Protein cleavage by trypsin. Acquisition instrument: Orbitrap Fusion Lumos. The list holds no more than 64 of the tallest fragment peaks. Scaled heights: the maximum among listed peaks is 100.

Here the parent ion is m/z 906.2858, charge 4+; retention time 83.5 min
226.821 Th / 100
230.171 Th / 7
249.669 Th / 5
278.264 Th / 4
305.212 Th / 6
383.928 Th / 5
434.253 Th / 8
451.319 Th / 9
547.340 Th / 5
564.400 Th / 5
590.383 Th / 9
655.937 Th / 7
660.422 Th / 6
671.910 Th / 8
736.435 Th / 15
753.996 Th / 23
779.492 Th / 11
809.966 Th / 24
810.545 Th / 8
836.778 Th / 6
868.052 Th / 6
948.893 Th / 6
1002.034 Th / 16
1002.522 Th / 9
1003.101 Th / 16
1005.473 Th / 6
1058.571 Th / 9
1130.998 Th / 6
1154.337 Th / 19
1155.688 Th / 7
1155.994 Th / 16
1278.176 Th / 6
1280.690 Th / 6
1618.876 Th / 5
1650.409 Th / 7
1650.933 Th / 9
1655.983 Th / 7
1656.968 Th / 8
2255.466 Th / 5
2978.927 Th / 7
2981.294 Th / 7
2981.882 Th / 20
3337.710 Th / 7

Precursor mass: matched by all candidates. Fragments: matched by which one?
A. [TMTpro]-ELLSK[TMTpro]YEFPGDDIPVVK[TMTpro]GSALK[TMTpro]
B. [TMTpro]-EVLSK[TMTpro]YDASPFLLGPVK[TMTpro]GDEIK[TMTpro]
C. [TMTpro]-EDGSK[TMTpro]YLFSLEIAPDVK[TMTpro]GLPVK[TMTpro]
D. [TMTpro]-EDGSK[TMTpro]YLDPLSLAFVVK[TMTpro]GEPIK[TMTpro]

A
b and y ions matched: 16 for A, 3 for B, 2 for C and 3 for D.

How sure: secure
What each peak is: 451.319 y1; 564.400 y2; 779.492 y5; 655.937 y7++; 753.996 y9++; 810.545 y10++; 868.052 y11++; 434.253 b1; 547.340 b2; 660.422 b3; 590.383 b5++; 671.910 b6++; 736.435 b7++; 809.966 b8++; 1002.034 b12++; 1058.571 b13++; 305.212 tag ion